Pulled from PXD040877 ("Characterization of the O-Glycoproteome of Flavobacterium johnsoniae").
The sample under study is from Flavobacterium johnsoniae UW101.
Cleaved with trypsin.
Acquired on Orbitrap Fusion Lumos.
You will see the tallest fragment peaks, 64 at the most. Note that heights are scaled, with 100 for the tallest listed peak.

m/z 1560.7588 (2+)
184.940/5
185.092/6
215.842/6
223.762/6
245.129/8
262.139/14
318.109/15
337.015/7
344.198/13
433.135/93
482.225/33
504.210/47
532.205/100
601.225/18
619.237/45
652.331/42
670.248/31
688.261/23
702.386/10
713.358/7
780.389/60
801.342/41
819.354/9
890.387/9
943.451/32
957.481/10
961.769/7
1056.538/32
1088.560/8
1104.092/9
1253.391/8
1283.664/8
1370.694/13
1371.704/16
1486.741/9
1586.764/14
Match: YN(-nh3)GDVSSLASPFVTLTDSNILYGAGIGYDK
Est. probability: 70%
Other possibilities: n/a
Interpreted peaks:
  262.139 y2
  482.225 y4
  652.331 y6
  780.389 y8
  943.451 y9
  1056.538 y10
  1283.664 y12
  1370.694 y13
  1586.764 y15
  318.109 b3
  433.135 b4
  532.205 b5
  619.237 b6
  819.354 b8
  890.387 b9
  601.225 b6-H2O
  688.261 b7-H2O
  801.342 b8-H2O
  504.210 a5
  185.092 internal SP
  245.129 internal PF
  344.198 internal PFV
  1371.704 y13 13C